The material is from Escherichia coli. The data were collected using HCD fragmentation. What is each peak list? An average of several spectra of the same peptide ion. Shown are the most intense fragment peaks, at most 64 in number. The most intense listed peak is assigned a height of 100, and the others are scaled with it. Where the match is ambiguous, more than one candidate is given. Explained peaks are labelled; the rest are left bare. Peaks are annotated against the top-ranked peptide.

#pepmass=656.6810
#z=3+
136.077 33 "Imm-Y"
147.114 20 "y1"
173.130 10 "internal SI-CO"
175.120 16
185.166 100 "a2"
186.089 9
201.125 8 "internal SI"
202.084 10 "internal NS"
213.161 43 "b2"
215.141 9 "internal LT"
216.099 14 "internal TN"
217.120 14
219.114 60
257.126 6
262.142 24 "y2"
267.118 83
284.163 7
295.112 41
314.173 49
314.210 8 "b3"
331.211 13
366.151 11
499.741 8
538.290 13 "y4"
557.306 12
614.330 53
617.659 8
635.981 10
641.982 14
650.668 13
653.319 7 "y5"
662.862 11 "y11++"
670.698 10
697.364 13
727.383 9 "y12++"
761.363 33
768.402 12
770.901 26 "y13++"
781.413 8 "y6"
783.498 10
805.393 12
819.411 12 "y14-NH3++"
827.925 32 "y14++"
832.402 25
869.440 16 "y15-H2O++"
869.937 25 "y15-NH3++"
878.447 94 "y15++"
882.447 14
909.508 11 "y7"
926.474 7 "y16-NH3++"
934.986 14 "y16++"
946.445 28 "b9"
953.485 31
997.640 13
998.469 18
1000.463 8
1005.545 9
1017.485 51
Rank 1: VLTNSETNSIKKDYIDK
Estimated confidence: 99%
Modified residues: none | Monoisotopic mass: 1967.0211 Da | Backbone bonds with an ion: 13 of 16 | Protein: Uncharacterized protein YjbD (yjbD, P32685) | Position in protein: 33-49 | Protein's organism: Escherichia coli